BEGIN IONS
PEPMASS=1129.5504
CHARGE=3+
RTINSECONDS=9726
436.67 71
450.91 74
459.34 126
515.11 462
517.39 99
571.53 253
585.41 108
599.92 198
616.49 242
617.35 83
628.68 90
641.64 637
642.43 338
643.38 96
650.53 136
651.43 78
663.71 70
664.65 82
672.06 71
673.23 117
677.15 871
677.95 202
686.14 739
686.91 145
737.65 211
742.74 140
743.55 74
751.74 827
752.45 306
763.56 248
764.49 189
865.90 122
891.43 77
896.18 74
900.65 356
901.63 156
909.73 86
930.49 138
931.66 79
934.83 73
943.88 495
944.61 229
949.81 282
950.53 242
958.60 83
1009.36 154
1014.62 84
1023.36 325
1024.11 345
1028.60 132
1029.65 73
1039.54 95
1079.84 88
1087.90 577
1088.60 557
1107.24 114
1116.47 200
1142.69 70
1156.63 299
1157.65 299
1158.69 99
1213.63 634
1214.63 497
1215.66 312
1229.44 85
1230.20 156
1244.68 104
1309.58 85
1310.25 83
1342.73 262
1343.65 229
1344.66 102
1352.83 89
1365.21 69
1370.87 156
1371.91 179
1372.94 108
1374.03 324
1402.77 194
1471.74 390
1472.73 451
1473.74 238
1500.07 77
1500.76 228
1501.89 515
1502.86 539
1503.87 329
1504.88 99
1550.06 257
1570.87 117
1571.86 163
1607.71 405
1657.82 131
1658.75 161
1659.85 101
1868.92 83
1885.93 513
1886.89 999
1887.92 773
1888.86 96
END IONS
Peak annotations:
450.91 b6++
515.11 b7++
517.39 b3+
571.53 b8++
585.41 y5+
599.92 b9++
616.49 b4+
617.35 b4+ isotope
642.43 y6+
643.38 y6+ isotope
650.53 b10++
672.06 y12++
686.14 b11++
751.74 b12++
752.45 y7-H2O+
763.56 b5+
865.90 b14++
900.65 b6+
901.63 b6+ isotope
930.49 y8+
931.66 y8+ isotope
943.88 y17++
949.81 b16-H2O++
958.60 b16++
1009.36 y18++
1023.36 b17++
1028.60 b7+
1029.65 b7+ isotope
1087.90 b18++
1107.24 b19-H2O++
1116.47 b19++
1156.63 y10+
1213.63 y11+
1214.63 y11+ isotope
1229.44 b21++
1309.58 b22++
1342.73 y12+
1343.65 y12+ isotope
1352.83 b11-H2O+
1370.87 b11+
1471.74 y13+
1500.07 b26++
1501.89 b12+
1502.86 b12+ isotope
1570.87 y14+
1657.82 y15+
1658.75 y15+ isotope
1868.92 y17-NH3+
1885.93 y17+
Matches:
1) (+229.16)-TSVVFHQLGTAMPMSVEEGPEC(+57.02)QGPVVDR	very high
Chemical formula: C142[13C]4H233N38[15N]O47S3
Matched intensity: 52%
Bond coverage: 21 of 28
Organism: Homo sapiens
Precursor neutral mass: 3385.629 Da

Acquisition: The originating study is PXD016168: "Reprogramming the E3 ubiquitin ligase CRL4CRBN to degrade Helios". The sample is from Homo sapiens. Conditions of this sample: run type: fraction series; strain: Jurkat; material: cells; health: T-cell acute lymphoblastic leukemia cell line; time: 4 hours; tmt channels: vehicle (DMSO) x3, ALV1 1 µM, ALV2 1 µM; fraction: 13. Protease used: trypsin. MS/MS on Orbitrap Fusion Lumos, fragmentation by CID. Fragment m/z values are accurate only to about 0.5.